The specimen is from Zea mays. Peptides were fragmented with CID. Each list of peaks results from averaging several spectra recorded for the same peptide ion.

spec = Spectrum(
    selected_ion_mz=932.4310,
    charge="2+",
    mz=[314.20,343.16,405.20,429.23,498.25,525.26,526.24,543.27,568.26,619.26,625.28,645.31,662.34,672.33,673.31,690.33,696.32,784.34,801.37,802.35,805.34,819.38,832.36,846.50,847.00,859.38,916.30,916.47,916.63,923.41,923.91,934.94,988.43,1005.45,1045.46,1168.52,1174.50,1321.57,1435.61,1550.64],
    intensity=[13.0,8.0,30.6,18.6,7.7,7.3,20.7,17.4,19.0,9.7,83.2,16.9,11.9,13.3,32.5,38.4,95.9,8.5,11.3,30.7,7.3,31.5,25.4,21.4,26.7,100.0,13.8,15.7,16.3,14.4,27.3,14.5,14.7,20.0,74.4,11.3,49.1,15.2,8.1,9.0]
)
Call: SLLDNFEWYAGYTER, almost certain
Mods: none
Formula: C86H118N20O27
Calculated mass: 1862.8475 Da
Bond coverage: 11 of 14
Protein's organism: Zea mays
Peaks accounted for:
b3: 314.20
internal LDN: 343.16
y3: 405.20
b4: 429.23
b5-H2O: 525.26
b5-NH3: 526.24
b5: 543.27
y4: 568.26
y5: 625.28
a6: 662.34
b6-H2O: 672.33
b6-NH3: 673.31
b6: 690.33
y6: 696.32
b7-H2O: 801.37
b7-NH3: 802.35
b7: 819.38
y13(2+): 832.36
y7: 859.38
precursor-H2O(2+): 923.41
precursor-NH3(2+): 923.91
b8-NH3: 988.43
b8: 1005.45
y8: 1045.46
b9: 1168.52
y9: 1174.50
y10: 1321.57
y11: 1435.61
y12: 1550.64